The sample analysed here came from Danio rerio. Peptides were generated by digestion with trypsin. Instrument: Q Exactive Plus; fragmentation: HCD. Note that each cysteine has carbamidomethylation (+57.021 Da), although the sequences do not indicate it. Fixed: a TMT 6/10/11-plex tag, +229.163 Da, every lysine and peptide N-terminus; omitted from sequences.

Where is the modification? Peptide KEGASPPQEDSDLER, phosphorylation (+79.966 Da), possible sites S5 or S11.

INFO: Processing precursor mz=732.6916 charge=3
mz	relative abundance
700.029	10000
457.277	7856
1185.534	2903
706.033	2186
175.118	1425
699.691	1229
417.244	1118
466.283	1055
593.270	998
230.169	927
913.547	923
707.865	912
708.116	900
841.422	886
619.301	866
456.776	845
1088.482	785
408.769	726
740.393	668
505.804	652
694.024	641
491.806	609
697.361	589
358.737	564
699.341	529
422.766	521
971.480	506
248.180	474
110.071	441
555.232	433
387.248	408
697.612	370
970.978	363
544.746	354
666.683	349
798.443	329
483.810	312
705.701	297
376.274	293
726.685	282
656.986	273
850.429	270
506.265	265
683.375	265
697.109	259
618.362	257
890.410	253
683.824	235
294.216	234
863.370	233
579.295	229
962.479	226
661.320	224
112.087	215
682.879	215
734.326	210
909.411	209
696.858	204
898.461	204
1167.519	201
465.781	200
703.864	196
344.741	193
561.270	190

The modification lies on S5, hence KEGAS(ph)PPQEDSDLER. A modification at S5 accounts for y10^2+ at 593.270, y5 at 619.301 and y10 at 1185.534, whereas one at S11 does not.

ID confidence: almost certain
Labelled peaks: R-NH3 immonium (112.09), y1 (175.12), cleaved tag (230.17), b1^2+ (294.22), b2^2+ (358.74), b3^2+ (387.25), y3 (417.24), b4^2+ (422.77), b5-H3PO4^2+ (457.28), b6-H3PO4^2+ (505.80), b5^2+ (506.27), y9^2+ (544.75), y10^2+ (593.27), b8-H3PO4^2+ (618.36), y5 (619.30), b9-H3PO4^2+ (682.88), b9-H3PO4^2+ 13C (683.38), parent-H3PO4^3+ (700.03), parent-H2O^3+ (726.69), y6 (734.33), b10-H3PO4^2+ (740.39), b12-H3PO4^2+ (841.42), y7 (863.37), b12^2+ (890.41), b5-H3PO4 (913.55), b14-H3PO4^2+ (962.48), y9 (1088.48), y10-H2O (1167.52), y10 (1185.53)